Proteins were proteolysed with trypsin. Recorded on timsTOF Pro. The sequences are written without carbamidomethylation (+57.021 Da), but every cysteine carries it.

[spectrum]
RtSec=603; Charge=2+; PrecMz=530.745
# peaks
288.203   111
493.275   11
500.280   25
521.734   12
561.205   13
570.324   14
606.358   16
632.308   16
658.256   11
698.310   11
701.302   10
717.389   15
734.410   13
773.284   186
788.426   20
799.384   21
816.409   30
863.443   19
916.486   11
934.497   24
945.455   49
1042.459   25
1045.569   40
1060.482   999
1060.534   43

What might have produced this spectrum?
- DECRPDLR (confidence 0.99)

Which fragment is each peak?
  288.203 y2
  500.280 y4
  521.734 precursor-H2O^2
  561.205 b4
  658.256 b5
  773.284 b6
  799.384 y6-NH3
  816.409 y6
  945.455 y7
  1060.482 precursor

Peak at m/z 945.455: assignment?
The peak at m/z 945.455 is y7: the last 7 residues (ECRPDLR), charge 1+.

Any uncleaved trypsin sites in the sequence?
Missed sites: 0.

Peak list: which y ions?
y2, y4, y6 and y7.

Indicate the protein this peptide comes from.
Peptidyl-prolyl cis-trans isomerase (Amuc_1026, B2UQW7), residues 74 to 81.